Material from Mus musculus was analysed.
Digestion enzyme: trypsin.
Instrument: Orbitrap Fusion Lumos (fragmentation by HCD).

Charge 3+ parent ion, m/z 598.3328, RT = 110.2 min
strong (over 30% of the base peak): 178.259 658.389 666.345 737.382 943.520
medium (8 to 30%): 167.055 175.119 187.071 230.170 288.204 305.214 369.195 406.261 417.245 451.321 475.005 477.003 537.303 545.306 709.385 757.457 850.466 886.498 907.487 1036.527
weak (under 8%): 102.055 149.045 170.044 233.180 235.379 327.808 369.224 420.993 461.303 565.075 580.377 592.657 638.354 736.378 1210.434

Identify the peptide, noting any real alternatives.
- (+304.21)-TMEAIGEVLQELR [0.99]

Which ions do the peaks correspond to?
imm(E): 102.055
y1: 175.119
int(GE): 187.071
y2: 288.204
tag ion: 305.214
b1: 406.261
y3: 417.245
b2: 537.303
y4: 545.306
prec-NH3 3+: 592.657
a3: 638.354
y5: 658.389
b3: 666.345
a4: 709.385
b4: 737.382
y6: 757.457
b5: 850.466
y7: 886.498
b6: 907.487
y8: 943.520
b7: 1036.527

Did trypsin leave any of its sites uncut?
No missed cleavages.

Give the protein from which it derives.
Required for excision 1-B domain-containing protein (Rex1bd, Q9CYZ6), residues 150 to 162.

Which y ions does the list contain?
y1, y2, y3, y4, y5, y6, y7 and y8.